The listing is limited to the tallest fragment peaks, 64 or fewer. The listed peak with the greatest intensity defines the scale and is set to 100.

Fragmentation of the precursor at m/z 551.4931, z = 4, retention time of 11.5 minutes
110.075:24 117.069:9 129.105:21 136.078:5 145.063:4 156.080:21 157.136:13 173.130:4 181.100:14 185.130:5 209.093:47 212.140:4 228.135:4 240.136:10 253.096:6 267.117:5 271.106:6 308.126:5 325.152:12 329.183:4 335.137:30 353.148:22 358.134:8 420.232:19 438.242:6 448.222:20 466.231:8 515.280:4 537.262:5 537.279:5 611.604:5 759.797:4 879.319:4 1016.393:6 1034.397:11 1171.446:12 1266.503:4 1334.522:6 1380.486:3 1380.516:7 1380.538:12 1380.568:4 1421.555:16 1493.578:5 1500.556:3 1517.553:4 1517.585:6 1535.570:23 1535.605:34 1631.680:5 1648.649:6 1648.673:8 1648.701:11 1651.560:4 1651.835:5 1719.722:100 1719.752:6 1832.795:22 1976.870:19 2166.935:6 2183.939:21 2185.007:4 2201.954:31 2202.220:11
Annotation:
156.080 y1 +H
271.106 y2 +D
358.134 y3 +S
1034.397 y9
1171.446 y10 +H
1334.522 y11 +Y
1421.555 y12 +S
1535.605 y13 +N
1648.673 y14 +L
1719.722 y15 +A
1832.795 y16 +I
611.604 y16^3
1976.870 y18 +GS
253.096 y2-H2O
1016.393 y9-H2O
1517.585 y13-H2O
759.797 y13-NH3^2
1631.680 y14-NH3
209.093 b2-H2O
353.148 b4-H2O
466.231 b5-H2O
537.262 b6-H2O
117.069 internal GS-CO
145.063 internal GS
157.136 internal IA-CO
185.130 internal IA
228.135 internal LN
329.183 internal GSIA
136.078 Imm-Y
Match: EPGSIALNSYHSRNCSESDH
How sure: 99%
Chemical formula: C89H135N29O35S; Explained intensity: 54%; From protein: Interferon gamma receptor 1 (IFNGR1, P15260); Residues: 388-407; Species: Homo sapiens; Observed mass: 2201.943 Da; Order taken from the database: E1-P2, G3-S4, S12-E17

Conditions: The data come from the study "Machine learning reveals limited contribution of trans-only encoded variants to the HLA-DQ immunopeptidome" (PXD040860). The sample derives from Homo sapiens. Experimental condition: run type: fraction series; strain: IHW09100; material: HLA-homozygous B lymphoblastoid cells; medium: RPMI with 15% fetal bovine serum and sodium pyruvate; extract: HLA-DQ-bound peptides (SPVL3 antibody affinity eluate); fraction: RP-HPLC fraction 20. The workflow contained no protease digestion step. Acquisition was done on TripleTOF 5600.